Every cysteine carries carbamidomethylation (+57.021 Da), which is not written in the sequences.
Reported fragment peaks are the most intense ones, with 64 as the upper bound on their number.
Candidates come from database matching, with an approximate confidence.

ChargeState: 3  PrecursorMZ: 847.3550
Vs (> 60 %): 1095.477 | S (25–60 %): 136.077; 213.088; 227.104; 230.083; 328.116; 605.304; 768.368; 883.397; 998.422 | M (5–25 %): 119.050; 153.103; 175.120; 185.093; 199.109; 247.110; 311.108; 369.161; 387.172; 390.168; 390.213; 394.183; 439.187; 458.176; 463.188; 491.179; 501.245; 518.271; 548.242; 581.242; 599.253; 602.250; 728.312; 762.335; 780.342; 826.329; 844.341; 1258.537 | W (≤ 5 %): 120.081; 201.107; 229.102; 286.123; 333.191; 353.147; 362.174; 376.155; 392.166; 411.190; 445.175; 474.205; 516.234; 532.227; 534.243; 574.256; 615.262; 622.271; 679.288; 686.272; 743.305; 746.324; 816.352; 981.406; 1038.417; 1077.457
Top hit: YM[Oxidation]FPMGTPDPEYPDDYSQGGTR, confident, 99%
PTMs: oxidation on M2; Theoretical neutral mass: 2539.0308 Da; Precursor error: +4.9 ppm; Matched intensity: 85%; Source protein: Alkaline phosphatase, germ cell type (ALPG, P10696); Species: Homo sapiens; Stretches of unproven order: Y1-M2, P4-M5, G6-T7, P8-E11, G20-T21
Fragment annotation:
120.081: imm(F)
136.077: imm(Y)
175.120: y1
185.093: internal-PD-CO
199.109: internal-TP
201.107: internal-PM-CO
213.088: internal-PD
227.104: internal-PE
229.102: internal-PM
247.110: b2-CH4SO
286.123: internal-PMG
311.108: b2
328.116: internal-PDD
333.191: y3
376.155: internal-YPD
387.172: internal-PMGT
390.168: internal-PEY
390.213: y4
392.166: internal-M[Oxidation]FP
411.190: internal-TPDP
439.187: internal-PDPE
458.176: b3
491.179: internal-YPDD
501.245: y5-NH3
518.271: y5
548.242: y10^2+
599.253: internal-PMGTPD
602.250: internal-PDPEY
605.304: y6
622.271: b5-CH4SO
686.272: b5
768.368: y7
780.342: b7-CH4SO
816.352: a7
826.329: b7-H2O
844.341: b7
883.397: y8
981.406: y9-NH3
998.422: y9
1038.417: b9-H2O
1077.457: y10-H2O
1095.477: y10
1258.537: y11

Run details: Species: Homo sapiens. Digest: trypsin. Fragmentation method: HCD.